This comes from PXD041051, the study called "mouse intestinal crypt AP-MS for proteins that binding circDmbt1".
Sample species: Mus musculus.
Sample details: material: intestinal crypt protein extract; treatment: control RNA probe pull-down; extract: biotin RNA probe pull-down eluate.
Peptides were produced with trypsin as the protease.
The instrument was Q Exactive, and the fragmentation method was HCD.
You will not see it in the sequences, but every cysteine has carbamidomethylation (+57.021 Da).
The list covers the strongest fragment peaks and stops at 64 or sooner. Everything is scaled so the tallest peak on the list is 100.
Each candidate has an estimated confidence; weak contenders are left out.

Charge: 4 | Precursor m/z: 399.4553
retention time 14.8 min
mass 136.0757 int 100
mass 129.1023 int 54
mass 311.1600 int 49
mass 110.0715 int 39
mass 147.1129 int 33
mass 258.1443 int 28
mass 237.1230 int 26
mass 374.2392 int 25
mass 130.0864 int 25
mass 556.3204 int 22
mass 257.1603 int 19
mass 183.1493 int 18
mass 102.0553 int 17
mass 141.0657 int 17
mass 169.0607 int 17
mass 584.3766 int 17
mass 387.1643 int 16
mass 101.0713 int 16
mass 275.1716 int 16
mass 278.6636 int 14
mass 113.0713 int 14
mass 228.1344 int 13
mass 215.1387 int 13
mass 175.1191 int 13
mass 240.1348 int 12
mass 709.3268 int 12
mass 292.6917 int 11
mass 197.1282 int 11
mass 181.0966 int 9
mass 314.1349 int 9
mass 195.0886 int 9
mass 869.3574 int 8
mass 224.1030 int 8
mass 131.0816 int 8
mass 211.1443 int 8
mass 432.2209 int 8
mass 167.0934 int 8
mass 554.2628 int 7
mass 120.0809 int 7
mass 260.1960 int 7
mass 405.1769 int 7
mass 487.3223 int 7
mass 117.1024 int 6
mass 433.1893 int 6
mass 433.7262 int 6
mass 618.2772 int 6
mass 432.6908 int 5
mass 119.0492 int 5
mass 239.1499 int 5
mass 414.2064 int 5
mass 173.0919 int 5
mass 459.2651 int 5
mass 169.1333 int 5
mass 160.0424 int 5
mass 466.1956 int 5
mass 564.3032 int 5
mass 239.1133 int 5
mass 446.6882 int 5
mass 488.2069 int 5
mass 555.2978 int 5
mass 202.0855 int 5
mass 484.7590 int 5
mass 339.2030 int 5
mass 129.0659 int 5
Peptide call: EGTYQGHHTPIVQK
Reliability: probable, 90%
Formula: C70H107N21O22 | Monoisotopic mass: 1593.7900 Da | Precursor error: +1.3 ppm | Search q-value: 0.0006
Labelled peaks: Q immonium at 101.0713, a1 at 102.0553, H immonium at 110.0715, y1-18 at 129.1023, y1-17 at 130.0864, Y immonium at 136.0757, y1 at 147.1129, int(GH-28) at 167.0934, b2-18 at 169.0607, int(PI-28) at 183.1493, int(GH) at 195.0886, int(PI) at 211.1443, int(VQ) at 228.1344, int(HT) at 239.1133, y2-18 at 257.1603, y2-17 at 258.1443, y2 at 275.1716, y5(2+) at 292.6917, y3 at 374.2392, b7(2+) at 387.1643, b8-18(2+) at 446.6882, y4 at 487.3223, y10-17(2+) at 564.3032, y5 at 584.3766